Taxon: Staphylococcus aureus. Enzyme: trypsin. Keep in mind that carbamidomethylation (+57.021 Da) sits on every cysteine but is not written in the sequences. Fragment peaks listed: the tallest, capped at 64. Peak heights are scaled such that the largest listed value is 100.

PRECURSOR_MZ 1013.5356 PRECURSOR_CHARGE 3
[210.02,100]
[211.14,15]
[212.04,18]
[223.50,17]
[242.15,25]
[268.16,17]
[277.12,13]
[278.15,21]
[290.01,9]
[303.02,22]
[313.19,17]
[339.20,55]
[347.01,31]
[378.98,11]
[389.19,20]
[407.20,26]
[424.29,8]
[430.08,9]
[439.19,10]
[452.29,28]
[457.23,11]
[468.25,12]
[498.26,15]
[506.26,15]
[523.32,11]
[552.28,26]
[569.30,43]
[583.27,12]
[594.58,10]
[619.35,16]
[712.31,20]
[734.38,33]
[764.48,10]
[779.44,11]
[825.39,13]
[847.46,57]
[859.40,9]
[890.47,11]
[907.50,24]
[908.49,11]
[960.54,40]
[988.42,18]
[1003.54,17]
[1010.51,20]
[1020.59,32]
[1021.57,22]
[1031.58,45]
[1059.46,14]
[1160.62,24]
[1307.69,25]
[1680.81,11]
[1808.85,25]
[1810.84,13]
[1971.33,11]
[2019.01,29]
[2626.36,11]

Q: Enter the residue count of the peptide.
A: Its length is 28 residues.

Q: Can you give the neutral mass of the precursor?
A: From (m/z − 1.00728) × 3 we get 3037.585 Da.

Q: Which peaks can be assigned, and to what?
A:
211.14: int(PI)
242.15: b2
268.16: int(PIG)
277.12: int(EF)
278.15: y2
313.19: b3
339.20: int(PIQ)
389.19: y3-H2O
407.20: y3
452.29: int(PIQL)
457.23: int(DLVE)
468.25: int(PIGAE)
498.26: b5
506.26: y4
552.28: b6-NH3
569.30: b6
583.27: int(PIGAED)
619.35: y5
734.38: y6
779.44: b8
847.46: y7
890.47: b9-NH3
907.50: b9
960.54: y8
1020.59: b10
1031.58: y9
1160.62: y10
1307.69: y11
1680.81: y14
1808.85: y16
2019.01: y18

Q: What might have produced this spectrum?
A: LQANAAPIQLPIGAEDEFEAIIDLVEMK (prob. 0.99)